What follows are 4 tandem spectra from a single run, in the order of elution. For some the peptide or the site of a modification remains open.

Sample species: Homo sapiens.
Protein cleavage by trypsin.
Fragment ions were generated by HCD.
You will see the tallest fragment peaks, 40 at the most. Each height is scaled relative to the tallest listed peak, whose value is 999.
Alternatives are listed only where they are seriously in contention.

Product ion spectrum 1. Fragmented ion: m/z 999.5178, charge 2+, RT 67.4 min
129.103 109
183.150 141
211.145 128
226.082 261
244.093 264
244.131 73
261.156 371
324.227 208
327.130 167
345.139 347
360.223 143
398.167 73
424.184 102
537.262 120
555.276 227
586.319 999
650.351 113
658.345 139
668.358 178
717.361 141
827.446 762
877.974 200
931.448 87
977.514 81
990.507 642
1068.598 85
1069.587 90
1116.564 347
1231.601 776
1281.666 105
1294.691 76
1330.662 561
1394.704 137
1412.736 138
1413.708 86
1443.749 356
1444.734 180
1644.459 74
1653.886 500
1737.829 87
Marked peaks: 261.156 y2 +NK | 360.223 y3 +V | 586.319 y5 +PE | 717.361 y6 +M | 931.448 y8 +DV | 1116.564 y10 +GK | 1231.601 y11 +D | 1330.662 y12 +V | 1443.749 y13 +L | 1653.886 y15 +PI | 827.446 y15(2+) | 877.974 y16(2+) +T | 244.093 b2 +[+42.0106]-SN | 345.139 b3 +T | 555.276 b5 +PI | 668.358 b6 +L | 1281.666 b12 | 129.103 y1-H2O | 244.131 y2-NH3 | 226.082 b2-H2O | 327.130 b3-H2O | 424.184 b4-H2O | 537.262 b5-H2O | 650.351 b6-H2O | 1394.704 b13-H2O | 990.507 p-H2O(2+) | 183.150 int PI-CO | 211.145 int PI | 324.227 int PIL
Likeliest peptide: [+42.0106]-SNTPILVDGKDVMPEVNK [99%]

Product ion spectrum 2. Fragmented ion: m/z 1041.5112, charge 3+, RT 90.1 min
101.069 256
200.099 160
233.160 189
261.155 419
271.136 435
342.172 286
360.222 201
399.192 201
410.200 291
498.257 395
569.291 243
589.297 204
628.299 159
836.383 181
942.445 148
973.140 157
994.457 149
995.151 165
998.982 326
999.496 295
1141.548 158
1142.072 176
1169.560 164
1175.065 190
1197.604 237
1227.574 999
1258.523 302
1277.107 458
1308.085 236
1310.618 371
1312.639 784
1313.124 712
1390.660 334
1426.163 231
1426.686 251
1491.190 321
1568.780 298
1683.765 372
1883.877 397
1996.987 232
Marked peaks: 261.155 y2 +NK | 589.297 y5 +EAQ | 1197.604 y11 | 1683.765 y16 | 1883.877 y18 +SI | 942.445 y18(2+) | 1996.987 y19 +L | 998.982 y19(2+) | 1141.548 y21(2+) +WV | 1227.574 y23(2+) +GD | 1277.107 y24(2+) +V | 1312.639 y25(2+) +A | 1390.660 y27(2+) +GV | 271.136 b3 +AAQ | 342.172 b4 +A | 399.192 b5 +G | 498.257 b6 +V | 569.291 b7 +A | 200.099 int AQ | 101.069 imm. Q
Likeliest peptide: AAQAGVAVGDWVLSIDGENAGSLTHIEAQNK as its M+1 isotope [90%]

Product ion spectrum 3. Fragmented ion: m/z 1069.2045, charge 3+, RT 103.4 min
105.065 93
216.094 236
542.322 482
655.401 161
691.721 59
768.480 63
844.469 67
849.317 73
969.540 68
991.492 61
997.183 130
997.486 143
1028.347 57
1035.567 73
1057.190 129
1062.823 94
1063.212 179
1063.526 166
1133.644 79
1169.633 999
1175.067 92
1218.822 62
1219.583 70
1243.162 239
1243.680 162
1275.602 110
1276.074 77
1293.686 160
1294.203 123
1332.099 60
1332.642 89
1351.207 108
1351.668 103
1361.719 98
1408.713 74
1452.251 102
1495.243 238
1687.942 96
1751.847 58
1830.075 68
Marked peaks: 542.322 y5 | 655.401 y6 +L | 768.480 y7 +L | 1133.644 y10 +HEV | 1687.942 y16 | 844.469 y16(2+) | 969.540 y18(2+) +HI | 1169.633 y22(2+) | 1243.162 y23(2+) +F | 1293.686 y24(2+) +T | 1351.207 y25(2+) +D | 1495.243 y28(2+) +SSN | 216.094 b2 +SQ | 1275.602 b24(2+) | 849.317 b8-H2O
Likeliest peptide: SQSSNDTFPTAMHIAAAIEVHEVLLPGLQK as its M+1 isotope [80%]; or SQSSN[+0.9840]DTFPTAMHIAAAIEVHEVLLPGLQK [10%]

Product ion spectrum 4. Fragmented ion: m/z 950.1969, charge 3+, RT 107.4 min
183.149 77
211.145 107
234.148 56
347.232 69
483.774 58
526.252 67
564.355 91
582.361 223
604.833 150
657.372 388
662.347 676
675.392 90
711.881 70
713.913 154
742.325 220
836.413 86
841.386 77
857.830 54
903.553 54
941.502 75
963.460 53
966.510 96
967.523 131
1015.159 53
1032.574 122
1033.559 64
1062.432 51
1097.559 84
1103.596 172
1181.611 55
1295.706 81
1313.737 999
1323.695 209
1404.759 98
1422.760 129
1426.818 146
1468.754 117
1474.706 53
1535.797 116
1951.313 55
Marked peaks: 234.148 y2 +SK | 347.232 y3 +L | 675.392 y6 +TNI | 1032.574 y9 +EDI | 1103.596 y10 +A | 1313.737 y12 +PL | 657.372 y12(2+) | 1426.818 y13 +L | 713.913 y13(2+) | 582.361 b5 | 966.510 b9 | 483.774 b9(2+) | 604.833 b11(2+) +LE | 1323.695 b12 +D | 662.347 b12(2+) | 1422.760 b13 +V | 711.881 b13(2+) | 1295.706 y12-H2O | 564.355 b5-H2O | 1404.759 b13-H2O | 183.149 int LP-CO | 211.145 int LP | 526.252 int PLAED
Likeliest peptide: [+42.0106]-LAQKVPTADLEDVLPLAEDITNILSK [90%]